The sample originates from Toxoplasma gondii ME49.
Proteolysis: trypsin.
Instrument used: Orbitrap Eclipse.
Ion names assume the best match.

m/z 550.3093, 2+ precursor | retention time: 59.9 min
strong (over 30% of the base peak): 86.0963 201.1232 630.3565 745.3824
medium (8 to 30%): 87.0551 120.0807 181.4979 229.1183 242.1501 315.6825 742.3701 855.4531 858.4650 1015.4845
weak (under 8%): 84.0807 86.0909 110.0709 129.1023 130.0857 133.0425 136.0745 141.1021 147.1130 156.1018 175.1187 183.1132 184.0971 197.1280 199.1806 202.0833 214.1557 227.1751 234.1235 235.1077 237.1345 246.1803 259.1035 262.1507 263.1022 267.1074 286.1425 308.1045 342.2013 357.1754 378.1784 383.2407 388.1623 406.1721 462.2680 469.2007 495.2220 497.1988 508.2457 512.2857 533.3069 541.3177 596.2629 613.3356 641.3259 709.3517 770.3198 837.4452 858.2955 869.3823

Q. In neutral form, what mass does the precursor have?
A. Result 1098.604 Da; calc: (m/z − 1.00728) × 2.

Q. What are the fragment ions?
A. 175.1187 y1 +R | 262.1507 y2 +S | 462.2680 y4 +SL | 533.3069 y5 +A | 630.3565 y6 +P | 315.6825 y6 2+ | 745.3824 y7 +D | 858.4650 y8 +L | 242.1501 b3 +GAI | 613.3356 y6-NH3 | 214.1557 a3 | 183.1132 internal-SL-H2O | 199.1806 internal-IL-CO | 201.1232 internal-SL | 227.1751 internal-IL | 342.2013 internal-ILD | 86.0963 L/I immonium

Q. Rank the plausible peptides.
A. GAILDPASLSR (near certain)
Looks chimeric with: DLGSNFC(cam)LTEEHVK [z=3] - 147.1130 y1 | 229.1183 b2 | 246.1803 y2 | 383.2407 y3 | 512.2857 y4 | 641.3259 y5 | 742.3701 y6 | 855.4531 y7 | 1015.4845 y8